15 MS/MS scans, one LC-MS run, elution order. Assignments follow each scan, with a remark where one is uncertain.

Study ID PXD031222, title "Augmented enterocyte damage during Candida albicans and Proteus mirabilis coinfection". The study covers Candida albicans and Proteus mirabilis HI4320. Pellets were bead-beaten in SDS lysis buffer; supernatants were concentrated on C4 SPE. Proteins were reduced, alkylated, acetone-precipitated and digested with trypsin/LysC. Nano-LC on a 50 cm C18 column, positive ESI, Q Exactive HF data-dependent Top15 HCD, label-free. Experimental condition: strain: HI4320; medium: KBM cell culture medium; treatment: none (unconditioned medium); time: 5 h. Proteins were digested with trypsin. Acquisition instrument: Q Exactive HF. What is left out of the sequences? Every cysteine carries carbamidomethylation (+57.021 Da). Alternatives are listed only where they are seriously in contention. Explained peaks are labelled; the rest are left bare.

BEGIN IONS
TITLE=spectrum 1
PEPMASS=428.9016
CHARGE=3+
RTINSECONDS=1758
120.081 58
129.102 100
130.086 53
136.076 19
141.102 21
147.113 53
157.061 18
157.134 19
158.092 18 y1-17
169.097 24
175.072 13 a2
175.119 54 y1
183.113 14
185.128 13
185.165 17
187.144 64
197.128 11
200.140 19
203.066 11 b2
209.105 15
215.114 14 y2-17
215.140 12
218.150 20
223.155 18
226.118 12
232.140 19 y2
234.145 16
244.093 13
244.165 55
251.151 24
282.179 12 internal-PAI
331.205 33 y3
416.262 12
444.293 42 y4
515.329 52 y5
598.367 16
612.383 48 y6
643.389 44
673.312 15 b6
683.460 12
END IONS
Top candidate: SDQDKVPAIVGR [99%]
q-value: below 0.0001
Order not shown by the fragments: S1-D2, Q3-V6

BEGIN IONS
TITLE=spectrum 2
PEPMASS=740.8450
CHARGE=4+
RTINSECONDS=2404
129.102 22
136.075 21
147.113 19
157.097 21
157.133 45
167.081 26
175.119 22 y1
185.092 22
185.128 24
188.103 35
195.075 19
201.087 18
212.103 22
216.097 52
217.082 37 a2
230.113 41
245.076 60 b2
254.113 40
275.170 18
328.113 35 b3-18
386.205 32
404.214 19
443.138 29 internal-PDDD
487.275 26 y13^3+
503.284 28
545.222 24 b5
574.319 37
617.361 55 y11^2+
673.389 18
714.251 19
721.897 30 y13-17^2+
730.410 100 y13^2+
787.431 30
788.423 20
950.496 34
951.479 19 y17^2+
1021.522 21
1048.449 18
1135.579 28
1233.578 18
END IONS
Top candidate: DETQAENPSSPDDDPEPPRPTGRPSLR [60%]

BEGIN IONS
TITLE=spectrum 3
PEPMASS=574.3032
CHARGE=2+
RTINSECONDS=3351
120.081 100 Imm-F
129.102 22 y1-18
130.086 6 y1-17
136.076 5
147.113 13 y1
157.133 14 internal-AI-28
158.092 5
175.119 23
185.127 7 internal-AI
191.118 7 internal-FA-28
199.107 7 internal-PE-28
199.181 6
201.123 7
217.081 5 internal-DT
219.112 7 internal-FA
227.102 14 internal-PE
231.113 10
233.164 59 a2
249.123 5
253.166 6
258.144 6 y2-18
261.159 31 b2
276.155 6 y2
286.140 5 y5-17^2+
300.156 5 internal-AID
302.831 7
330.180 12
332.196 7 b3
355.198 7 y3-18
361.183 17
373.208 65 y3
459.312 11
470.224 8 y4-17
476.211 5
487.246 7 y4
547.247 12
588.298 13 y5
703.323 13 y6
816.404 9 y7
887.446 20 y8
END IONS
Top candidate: IFAIDTNPEK [99%]
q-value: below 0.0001
Order not shown by the fragments: I1-F2

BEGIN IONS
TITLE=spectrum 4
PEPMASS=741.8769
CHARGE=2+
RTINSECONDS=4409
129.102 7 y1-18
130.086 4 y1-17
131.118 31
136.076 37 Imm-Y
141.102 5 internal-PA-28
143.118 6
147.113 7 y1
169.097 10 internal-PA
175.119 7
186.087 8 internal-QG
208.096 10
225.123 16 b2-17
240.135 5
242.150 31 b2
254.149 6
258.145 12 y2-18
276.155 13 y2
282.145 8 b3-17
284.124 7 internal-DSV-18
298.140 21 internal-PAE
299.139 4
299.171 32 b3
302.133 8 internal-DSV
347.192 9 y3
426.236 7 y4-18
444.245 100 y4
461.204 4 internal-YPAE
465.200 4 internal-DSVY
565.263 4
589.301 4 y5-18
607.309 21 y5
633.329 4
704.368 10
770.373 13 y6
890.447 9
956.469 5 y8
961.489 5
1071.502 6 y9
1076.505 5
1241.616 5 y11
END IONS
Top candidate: LQGIDSVYYPAEK [99%]
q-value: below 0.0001
Order not shown by the fragments: L1-Q2, S6-V7
Likely interfering peptide: DGYADAWAQAGTTR (2+, m/z 741.83): y1 175.12, y6 633.33, y7 704.37, y8 890.45, y9 961.49, y10 1076.51

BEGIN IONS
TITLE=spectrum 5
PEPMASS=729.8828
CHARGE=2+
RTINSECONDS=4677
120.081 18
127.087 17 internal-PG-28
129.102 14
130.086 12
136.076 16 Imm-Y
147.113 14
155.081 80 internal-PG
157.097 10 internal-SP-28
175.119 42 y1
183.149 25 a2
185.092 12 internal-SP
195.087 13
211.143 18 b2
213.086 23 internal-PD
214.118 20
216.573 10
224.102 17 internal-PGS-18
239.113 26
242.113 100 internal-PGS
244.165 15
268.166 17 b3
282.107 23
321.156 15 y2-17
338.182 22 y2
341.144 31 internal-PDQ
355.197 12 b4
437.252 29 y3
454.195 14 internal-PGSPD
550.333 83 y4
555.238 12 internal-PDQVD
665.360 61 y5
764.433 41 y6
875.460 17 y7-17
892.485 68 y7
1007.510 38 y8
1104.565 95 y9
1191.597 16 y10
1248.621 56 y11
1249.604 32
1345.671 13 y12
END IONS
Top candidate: IPGSPDQVDIVYR [99%]
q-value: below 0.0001
Order not shown by the fragments: none

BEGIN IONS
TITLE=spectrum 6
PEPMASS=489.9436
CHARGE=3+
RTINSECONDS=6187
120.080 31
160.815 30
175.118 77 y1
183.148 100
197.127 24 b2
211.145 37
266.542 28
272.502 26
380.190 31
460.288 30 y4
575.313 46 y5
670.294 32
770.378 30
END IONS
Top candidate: VPTPNVSVVDLTAR [90%]
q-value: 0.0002
Order not shown by the fragments: V1-P2, T3-V9, L11-A13

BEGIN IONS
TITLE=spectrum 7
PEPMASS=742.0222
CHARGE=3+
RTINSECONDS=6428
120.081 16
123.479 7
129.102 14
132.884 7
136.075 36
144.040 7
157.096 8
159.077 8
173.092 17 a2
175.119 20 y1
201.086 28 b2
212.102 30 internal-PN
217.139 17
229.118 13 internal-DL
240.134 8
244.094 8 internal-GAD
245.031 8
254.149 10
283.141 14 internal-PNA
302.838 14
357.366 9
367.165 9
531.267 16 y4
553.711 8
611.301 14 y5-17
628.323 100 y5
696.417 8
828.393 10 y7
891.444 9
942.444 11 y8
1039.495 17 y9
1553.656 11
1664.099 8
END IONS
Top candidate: AEEAGADLVEISPNAEPPVCR [90%]
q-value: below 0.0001
Order not shown by the fragments: A1-E2, E3-S12, A15-E16, P18-C20

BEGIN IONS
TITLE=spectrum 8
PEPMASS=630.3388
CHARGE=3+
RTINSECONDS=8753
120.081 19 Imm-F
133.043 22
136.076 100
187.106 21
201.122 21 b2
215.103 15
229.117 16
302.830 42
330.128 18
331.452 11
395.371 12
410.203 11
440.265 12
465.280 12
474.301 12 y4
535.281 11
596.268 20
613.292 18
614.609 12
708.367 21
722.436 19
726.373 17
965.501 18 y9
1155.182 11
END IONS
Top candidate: VTDIEPGLVGGTEFSLVR [60%]

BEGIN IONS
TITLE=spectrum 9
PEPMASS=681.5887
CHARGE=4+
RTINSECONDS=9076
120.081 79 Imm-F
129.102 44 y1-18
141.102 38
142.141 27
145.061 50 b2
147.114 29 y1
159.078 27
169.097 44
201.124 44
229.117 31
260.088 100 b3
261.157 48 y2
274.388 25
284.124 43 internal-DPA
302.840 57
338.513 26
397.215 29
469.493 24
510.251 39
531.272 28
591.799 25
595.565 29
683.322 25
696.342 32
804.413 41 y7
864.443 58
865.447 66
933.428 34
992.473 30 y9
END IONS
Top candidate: SGDIDPAIVFHLHDTLGMSVEDINK [90%]
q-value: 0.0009
Order not shown by the fragments: S1-G2, I4-L16, G17-M18, S19-I23

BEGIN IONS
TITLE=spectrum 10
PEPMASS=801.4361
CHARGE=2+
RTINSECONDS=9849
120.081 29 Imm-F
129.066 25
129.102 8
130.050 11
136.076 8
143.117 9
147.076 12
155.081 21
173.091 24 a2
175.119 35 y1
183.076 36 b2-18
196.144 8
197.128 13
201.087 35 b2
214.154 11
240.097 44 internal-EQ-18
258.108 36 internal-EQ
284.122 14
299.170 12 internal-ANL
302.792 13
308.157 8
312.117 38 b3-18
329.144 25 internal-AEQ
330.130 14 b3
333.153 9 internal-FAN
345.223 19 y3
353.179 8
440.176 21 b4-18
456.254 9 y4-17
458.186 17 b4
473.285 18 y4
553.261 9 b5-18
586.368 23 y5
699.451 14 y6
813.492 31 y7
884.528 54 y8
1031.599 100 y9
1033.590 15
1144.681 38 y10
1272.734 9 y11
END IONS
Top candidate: EAEQIFANLLQGLR [99%]
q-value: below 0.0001
Order not shown by the fragments: E1-A2, G12-L13

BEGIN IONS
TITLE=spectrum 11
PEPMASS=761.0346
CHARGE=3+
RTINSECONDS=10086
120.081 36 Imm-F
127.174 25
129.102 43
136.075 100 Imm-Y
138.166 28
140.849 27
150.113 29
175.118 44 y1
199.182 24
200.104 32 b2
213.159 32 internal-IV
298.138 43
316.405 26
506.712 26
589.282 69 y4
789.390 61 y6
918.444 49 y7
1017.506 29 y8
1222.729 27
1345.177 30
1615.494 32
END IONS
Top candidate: AQSPAGFAEEYIVESIWNNR [90%]
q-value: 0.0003
Order not shown by the fragments: A1-Q2, S3-I12, S15-I16, W17-N19

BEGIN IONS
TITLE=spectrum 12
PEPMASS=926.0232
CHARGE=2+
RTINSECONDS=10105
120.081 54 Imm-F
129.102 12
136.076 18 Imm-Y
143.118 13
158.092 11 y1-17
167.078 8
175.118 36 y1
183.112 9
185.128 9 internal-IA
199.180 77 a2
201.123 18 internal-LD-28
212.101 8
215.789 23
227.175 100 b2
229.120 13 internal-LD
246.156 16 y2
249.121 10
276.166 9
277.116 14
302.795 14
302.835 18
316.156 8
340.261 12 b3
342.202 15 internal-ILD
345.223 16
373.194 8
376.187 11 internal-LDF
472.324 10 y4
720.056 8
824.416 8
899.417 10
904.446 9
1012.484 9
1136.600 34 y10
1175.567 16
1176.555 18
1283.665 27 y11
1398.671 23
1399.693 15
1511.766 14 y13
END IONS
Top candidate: ILILDFGSQYTQLIAR [90%]
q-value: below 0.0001
Order not shown by the fragments: L4-D5, G7-Q12

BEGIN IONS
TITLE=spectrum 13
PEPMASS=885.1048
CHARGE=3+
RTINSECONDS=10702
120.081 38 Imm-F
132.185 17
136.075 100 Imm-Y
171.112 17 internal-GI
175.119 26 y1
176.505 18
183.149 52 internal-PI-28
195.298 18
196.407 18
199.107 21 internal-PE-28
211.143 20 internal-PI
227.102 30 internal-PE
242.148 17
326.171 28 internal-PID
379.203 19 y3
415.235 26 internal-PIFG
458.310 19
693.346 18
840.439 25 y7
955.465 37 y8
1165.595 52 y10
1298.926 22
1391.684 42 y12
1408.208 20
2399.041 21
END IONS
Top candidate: QWPIFGIEYQPEPIDFSQVFGR [90%]
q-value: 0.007
Order not shown by the fragments: Q1-Q10, P11-E12, P13-I14, F16-V19, F20-G21

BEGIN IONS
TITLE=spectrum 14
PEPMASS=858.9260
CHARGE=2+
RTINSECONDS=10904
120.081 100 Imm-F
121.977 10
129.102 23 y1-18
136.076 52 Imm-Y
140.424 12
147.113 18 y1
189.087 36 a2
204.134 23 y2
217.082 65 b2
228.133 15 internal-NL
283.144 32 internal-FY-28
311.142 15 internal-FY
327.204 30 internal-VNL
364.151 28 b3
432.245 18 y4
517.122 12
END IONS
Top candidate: SEFYADFVNLVIDGK [90%]
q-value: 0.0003
Order not shown by the fragments: S1-E2, Y4-V11, I12-D13

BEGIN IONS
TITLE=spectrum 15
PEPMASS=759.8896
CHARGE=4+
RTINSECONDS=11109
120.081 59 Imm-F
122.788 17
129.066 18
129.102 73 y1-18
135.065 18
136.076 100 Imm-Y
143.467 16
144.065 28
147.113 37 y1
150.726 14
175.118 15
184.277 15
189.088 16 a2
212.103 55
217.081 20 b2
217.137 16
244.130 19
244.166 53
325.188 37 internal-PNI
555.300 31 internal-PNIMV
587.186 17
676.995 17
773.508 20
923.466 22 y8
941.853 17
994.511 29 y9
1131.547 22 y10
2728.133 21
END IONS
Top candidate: DTYQQLFDKVPNIMVIHAGLECGLFK [60%]